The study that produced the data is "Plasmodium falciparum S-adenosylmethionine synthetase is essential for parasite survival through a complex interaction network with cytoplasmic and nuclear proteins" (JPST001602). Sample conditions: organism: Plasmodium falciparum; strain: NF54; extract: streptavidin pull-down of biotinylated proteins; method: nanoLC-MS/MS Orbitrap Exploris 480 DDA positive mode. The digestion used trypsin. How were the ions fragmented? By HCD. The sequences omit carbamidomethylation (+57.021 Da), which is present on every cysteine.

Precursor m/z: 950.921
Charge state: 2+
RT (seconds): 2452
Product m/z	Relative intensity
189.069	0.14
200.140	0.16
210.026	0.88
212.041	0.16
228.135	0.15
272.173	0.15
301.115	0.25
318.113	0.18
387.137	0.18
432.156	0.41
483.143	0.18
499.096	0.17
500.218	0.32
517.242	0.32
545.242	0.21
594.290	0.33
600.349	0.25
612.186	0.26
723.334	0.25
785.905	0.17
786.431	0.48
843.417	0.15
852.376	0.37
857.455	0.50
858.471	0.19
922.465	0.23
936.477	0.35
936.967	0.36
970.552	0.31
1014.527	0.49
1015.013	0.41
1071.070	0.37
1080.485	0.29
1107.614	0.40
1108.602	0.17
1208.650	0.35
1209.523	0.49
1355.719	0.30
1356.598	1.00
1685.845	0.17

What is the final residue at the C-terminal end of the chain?
K, lysine.

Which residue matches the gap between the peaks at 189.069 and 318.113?
Gap of 129.044 observed, consistent with residue mass 129.043 for glutamate (E).

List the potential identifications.
MGENIFEEVEENFGEK
ID confidence: very high

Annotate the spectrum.
y11 = 1356.598, y10 = 1209.523, b4 = 432.156, y7 = 852.376, y5 = 594.290, a5 = 517.242, y9 = 1080.485, internal GEN = 301.115, y6 = 723.334, b5 = 545.242, b3 = 318.113, b2 = 189.069

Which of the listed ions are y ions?
y5, y6, y7, y9, y10 and y11.